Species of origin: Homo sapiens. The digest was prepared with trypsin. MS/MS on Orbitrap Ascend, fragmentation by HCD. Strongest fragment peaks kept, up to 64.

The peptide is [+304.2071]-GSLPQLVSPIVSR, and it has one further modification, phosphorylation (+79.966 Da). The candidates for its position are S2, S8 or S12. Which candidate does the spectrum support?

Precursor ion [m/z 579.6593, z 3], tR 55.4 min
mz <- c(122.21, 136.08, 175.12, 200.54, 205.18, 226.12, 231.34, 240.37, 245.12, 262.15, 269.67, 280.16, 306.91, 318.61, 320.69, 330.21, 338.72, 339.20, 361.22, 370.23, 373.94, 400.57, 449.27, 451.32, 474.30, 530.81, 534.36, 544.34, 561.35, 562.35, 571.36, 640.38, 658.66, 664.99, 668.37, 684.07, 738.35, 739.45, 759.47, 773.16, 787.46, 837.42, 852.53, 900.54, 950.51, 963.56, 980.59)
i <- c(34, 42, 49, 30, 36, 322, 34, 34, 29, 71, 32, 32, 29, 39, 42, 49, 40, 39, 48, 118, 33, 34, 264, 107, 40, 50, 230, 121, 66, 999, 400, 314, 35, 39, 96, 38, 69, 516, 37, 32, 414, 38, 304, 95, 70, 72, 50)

Fits S8, not S12: y2 at 262.15, y3 at 361.22 and y5 at 571.36. When tested against b2 at 449.27, b3 at 562.35 and b5 at 787.46, the placement at S8 holds and the placement at S2 does not. The location is S8: [+304.2071]-GSLPQLVS[+79.9663]PIVSR.

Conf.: very high, 99%
Peak annotations: y1 at 175.12, PQ internal at 226.12, y2-NH3 at 245.12, y2 at 262.15, y6-H3PO4++ at 320.69, LPQ internal at 339.20, y3 at 361.22, y7-H3PO4++ at 370.23, b2 at 449.27, y4 at 474.30, a3 at 534.36, b3-H2O at 544.34, b3 at 562.35, y5 at 571.36, y6-H3PO4 at 640.38, y6 at 738.35, y7-H3PO4 at 739.45, a5 at 759.47, b5 at 787.46, y7 at 837.42, y8-H3PO4 at 852.53, b6 at 900.54, y8 at 950.51, y9-H3PO4 at 980.59